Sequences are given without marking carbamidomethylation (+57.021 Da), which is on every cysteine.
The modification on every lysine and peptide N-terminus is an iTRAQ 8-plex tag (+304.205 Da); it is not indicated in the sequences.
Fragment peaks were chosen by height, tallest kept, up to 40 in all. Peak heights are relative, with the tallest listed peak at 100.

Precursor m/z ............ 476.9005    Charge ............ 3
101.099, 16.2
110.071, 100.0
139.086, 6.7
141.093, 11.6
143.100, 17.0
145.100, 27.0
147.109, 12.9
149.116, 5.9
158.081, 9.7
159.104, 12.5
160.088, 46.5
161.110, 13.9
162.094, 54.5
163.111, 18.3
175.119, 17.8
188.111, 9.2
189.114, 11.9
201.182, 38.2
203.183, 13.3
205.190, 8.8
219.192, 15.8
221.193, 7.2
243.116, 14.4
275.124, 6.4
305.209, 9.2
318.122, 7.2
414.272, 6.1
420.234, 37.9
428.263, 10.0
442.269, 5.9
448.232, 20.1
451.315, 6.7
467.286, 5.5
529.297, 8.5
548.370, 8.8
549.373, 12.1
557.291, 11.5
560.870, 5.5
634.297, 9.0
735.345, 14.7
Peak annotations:
y1 +R: 175.12
y3 +LC: 448.23
y5 +AD: 634.30
y6 +T: 735.35
b1 +D: 420.23
b2 +H: 557.29
y2-NH3: 318.12
a2: 529.30
imm. H: 110.07
What it could be:
1. DHHTADLCR (near certain, 99%)
Modifications: only the fixed ones; Monoisotopic mass: 1427.6883 Da; Share of listed intensity explained: 34%; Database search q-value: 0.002; Source protein: Protein-glutamine gamma-glutamyltransferase 2 (TGM2, P21980); Organism: Homo sapiens; Residues the ladder does not order: A5-D6, L7-C8

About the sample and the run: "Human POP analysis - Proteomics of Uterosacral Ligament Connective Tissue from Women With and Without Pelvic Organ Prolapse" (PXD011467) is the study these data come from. The material is from Homo sapiens. The proteins had been digested by trypsin. The measurements were made on Q Exactive.